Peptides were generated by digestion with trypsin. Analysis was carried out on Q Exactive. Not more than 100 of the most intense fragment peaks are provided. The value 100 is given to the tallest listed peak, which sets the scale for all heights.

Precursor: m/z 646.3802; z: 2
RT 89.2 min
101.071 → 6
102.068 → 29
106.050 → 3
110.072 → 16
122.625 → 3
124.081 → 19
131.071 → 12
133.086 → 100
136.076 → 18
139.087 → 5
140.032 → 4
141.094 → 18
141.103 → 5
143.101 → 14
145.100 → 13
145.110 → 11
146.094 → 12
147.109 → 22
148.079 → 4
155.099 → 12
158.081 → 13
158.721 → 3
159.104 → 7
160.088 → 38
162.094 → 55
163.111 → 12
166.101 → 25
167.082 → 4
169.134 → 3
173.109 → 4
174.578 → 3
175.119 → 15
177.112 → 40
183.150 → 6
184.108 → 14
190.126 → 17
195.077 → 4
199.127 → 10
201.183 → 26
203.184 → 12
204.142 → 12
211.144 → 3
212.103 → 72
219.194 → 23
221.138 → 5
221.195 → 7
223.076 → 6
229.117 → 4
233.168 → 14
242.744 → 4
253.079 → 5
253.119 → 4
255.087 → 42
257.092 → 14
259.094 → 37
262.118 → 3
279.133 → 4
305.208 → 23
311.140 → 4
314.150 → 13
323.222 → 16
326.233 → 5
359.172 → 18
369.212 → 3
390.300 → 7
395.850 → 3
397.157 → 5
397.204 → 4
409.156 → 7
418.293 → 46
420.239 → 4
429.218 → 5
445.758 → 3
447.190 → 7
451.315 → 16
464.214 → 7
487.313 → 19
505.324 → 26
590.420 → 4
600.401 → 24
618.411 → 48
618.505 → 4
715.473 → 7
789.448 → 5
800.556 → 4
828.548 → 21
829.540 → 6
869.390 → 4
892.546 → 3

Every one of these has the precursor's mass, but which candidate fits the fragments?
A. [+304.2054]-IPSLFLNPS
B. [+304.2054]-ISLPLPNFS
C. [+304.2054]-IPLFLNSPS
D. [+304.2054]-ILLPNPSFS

Candidate B.

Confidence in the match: very strong
Explained peaks: 106.050 is y1; 253.119 is y2; 464.214 is y4; 418.293 is b1; 505.324 is b2; 618.411 is b3; 715.473 is b4; 828.548 is b5; 447.190 is y4-NH3; 487.313 is b2-H2O; 600.401 is b3-H2O; 390.300 is a1; 590.420 is a3; 800.556 is a5